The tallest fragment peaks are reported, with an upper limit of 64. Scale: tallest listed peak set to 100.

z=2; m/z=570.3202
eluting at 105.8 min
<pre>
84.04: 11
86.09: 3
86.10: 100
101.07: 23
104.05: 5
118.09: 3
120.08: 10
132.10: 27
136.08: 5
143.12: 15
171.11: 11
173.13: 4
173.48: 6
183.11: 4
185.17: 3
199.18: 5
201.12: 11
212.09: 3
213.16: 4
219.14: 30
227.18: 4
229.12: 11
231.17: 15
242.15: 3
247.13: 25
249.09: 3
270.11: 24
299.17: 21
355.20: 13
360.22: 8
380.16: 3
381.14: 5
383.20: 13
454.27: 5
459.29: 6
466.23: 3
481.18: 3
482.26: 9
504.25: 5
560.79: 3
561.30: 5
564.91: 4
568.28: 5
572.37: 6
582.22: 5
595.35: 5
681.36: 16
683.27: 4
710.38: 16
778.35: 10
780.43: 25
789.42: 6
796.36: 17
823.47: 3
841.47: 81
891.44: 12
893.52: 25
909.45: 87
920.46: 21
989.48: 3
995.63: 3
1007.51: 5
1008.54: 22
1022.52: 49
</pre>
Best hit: GLQPGDIVLDL, 99%
Modified residues: none
Elemental formula: C51H86N12O17
Calculated monoisotopic mass: 1138.6234 Da
Bonds covered: 7 of 10
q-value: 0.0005
Source protein: 5-cytosine rRNA methyltransferase NSUN4 (NSUN4, Q96CB9)
Residues: 170-180
Protein's organism: Homo sapiens
Observed mass: 1138.626 Da
Residues the ladder does not order: G1-L2, P4-D6
Fragment matches: 84.04 = immonium Q-NH3, 86.10 = immonium L/I, 101.07 = immonium Q, 132.10 = y1, 143.12 = a2, 171.11 = b2, 185.17 = IV-CO internal, 213.16 = IV internal, 229.12 = y2-H2O, 242.15 = LQ internal, 247.13 = y2, 270.11 = PGD internal, 299.17 = b3, 360.22 = y3, 383.20 = PGDI internal, 459.29 = y4, 482.26 = PGDIV internal, 568.28 = b6, 572.37 = y5, 595.35 = PGDIVL internal, 681.36 = b7, 780.43 = b8, 823.47 = y8-H2O, 841.47 = y8, 893.52 = b9, 1008.54 = b10

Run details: Source organism: Homo sapiens. Conditions of this sample: run type: fraction series; strain: SK-N-MC expressing HLA-A*02:01; material: cells; health: Ewing sarcoma; treatment: untreated; extract: HLA class I peptides (bb7.2 immunoprecipitation); fraction: 8. Enzyme: none (no digestion step). MS/MS acquired on Orbitrap Fusion.